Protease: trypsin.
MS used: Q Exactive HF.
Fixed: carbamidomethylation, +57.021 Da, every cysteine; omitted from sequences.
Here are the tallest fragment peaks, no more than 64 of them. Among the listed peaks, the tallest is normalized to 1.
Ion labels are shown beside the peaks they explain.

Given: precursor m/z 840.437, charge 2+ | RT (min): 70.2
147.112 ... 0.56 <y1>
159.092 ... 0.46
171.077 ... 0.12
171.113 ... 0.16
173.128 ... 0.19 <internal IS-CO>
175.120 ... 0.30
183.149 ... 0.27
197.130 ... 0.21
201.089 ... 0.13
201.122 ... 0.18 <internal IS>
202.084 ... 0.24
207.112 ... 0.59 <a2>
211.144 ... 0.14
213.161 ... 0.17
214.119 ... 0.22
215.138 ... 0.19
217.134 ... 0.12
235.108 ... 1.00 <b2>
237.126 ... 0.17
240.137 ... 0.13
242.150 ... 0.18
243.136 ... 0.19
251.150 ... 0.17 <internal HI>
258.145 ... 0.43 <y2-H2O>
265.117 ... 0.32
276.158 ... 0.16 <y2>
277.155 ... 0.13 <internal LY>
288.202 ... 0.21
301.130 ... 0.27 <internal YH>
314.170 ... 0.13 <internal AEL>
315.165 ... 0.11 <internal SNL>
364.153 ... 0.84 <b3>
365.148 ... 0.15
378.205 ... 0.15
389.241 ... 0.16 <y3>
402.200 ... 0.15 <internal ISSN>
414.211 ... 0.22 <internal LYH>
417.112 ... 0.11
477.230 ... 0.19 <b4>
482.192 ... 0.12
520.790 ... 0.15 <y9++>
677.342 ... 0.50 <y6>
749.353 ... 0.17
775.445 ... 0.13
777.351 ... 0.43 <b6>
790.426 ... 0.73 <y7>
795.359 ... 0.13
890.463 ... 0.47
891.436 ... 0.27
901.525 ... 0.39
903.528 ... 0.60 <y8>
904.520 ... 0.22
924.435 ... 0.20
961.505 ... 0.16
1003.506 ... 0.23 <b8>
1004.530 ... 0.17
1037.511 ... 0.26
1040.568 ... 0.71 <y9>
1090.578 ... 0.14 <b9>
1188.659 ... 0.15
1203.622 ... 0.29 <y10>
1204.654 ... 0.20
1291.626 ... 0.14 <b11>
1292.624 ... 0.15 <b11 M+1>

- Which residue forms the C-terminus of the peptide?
  Lysine [K].

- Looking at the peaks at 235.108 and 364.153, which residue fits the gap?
  The spacing comes out at 129.045. That corresponds to glutamate (E), residue mass 129.043.

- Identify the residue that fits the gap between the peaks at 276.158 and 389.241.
  Subtraction gives 113.083, which matches the residue mass of leucine or isoleucine (L/I) (113.084).

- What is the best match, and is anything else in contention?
  YAELYHIISSNLEK (99%)

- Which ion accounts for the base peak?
  It is b2 at m/z 235.108: the first 2 residues (YA), charge 1+.

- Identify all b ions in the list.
  b2, b3, b4, b6, b8, b9 and b11.